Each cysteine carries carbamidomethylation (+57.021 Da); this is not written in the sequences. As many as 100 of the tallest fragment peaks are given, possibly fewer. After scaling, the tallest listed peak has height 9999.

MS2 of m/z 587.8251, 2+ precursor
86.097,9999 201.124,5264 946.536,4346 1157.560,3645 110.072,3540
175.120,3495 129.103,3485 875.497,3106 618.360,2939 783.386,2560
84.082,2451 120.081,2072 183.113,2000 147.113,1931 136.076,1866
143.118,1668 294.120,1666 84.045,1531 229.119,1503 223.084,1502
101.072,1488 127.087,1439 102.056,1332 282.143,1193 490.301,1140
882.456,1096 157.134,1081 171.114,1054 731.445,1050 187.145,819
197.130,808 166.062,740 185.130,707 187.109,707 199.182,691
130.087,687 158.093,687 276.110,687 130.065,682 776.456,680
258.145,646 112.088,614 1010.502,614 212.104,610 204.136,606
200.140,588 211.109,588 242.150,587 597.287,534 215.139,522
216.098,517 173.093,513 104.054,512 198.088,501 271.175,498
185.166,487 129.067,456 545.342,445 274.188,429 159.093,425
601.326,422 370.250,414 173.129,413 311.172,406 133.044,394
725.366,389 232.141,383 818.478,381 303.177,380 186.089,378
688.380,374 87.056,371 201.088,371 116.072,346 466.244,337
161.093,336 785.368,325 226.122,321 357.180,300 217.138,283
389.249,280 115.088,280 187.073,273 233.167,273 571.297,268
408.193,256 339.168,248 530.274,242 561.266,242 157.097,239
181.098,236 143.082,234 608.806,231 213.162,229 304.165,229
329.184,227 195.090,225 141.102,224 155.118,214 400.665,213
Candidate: EVAGSIQTLTR - 99%
Formula: C49H87N15O18 | Monoisotopic mass: 1173.6354 Da | Precursor mass error: +0.3 ppm | Matched intensity: 44% | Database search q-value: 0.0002
Fragment matches: 84.05 imm. E-H2O | 86.10 imm. L/I | 101.07 imm. Q | 102.06 a1 | 112.09 imm. R-NH3 | 158.09 y1-NH3 | 175.12 y1 | 198.09 int. AGS-H2O | 201.12 a2 | 211.11 b2-H2O | 216.10 int. AGS | 229.12 b2 | 258.15 int. GSI | 282.14 b3-H2O | 329.18 a4 | 339.17 b4-H2O | 357.18 b4 | 389.25 y3 | 490.30 y4 | 601.33 y5-NH3 | 618.36 y5 | 731.45 y6 | 818.48 y7 | 875.50 y8 | 882.46 b9-NH3 | 946.54 y9

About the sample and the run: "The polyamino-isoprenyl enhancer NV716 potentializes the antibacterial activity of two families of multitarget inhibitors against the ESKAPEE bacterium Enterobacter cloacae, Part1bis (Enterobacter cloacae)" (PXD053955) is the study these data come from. Derived from Enterobacter cloacae. Sample conditions: strain: ATCC 23355; material: cell lysate; extract: streptavidin enrichment of click-labelled proteins. Proteins were cut into peptides with trypsin. Mass spectrometer used: Q Exactive Plus. Note that fragments of known charge are reported as if singly charged.